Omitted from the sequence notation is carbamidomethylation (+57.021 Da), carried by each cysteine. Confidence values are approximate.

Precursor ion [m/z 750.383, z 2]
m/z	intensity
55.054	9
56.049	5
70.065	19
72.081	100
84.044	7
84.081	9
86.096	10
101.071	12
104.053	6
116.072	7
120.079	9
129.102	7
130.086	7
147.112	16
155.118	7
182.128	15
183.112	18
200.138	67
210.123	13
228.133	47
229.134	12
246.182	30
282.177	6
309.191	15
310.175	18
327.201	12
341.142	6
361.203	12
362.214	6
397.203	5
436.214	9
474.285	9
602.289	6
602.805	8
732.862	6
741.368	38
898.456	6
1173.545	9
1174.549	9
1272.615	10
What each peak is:
72.081: Imm-V
84.044: Imm-Q-NH3
84.081: Imm-K-NH3
86.096: Imm-L/I
101.071: a1
104.053: Imm-M
120.079: Imm-F
129.102: y1-H2O
130.086: y1-NH3
147.112: y1
200.138: a2
210.123: b2-H2O
228.133: b2
229.134: b2+i
246.182: y2
309.191: b3-H2O
310.175: b3-NH3
327.201: b3
361.203: y3
397.203: b4-NH3
474.285: y4
602.289: b6
741.368: precursor-H2O^2
898.456: y7
1173.545: y10
1174.549: y10+i
1272.615: y11
Proposed peptides:
* QVVSGMNYFLDVK | 99%
Mods: none
Monoisotopic mass: 1498.7490 Da
Matched intensity: 81%
Bonds covered: 7 of 12
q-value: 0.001
Order not fixed by the main ion series: Q1-V2, S4-M6, N7-F9

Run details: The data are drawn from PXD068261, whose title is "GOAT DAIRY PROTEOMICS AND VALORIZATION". Sampled organism(s): Capra hircus. The sample: strain: Murciano-Granadina; material: mature milk whey; time: full lactation; method: reversed-phase LC-MS/MS, positive mode, Q-TOF. Peptides were produced with trypsin as the protease.